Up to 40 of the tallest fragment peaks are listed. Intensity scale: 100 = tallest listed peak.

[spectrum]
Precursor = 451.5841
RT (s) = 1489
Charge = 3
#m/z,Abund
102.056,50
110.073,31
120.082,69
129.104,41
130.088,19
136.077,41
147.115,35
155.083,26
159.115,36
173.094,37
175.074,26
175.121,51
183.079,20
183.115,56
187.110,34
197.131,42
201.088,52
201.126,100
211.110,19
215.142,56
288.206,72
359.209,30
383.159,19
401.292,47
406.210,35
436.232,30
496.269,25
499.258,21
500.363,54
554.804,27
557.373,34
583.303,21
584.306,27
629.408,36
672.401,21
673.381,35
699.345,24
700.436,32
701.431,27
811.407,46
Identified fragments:
ion	m/z
y1 +R	175.121
y3 +PS	359.209
y4 +H	496.269
y7 +SEV	811.407
y7++	406.210
y9++ +SV	499.258
a1	102.056
a2	215.142
imm H	110.073
Ranked matches:
- ELISVSEVHPSR (prob. 80%)
- none of these (prob. 20%)
Precursor neutral mass: 1351.730 Da

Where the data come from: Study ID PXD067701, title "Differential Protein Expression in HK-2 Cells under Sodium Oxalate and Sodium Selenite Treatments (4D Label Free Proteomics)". The sample was obtained from Homo sapiens. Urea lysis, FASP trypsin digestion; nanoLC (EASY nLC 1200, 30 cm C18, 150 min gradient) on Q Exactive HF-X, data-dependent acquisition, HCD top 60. The sample: strain: HK-2; material: cells; treatment: sodium oxalate. Digested with trypsin. These are HCD spectra.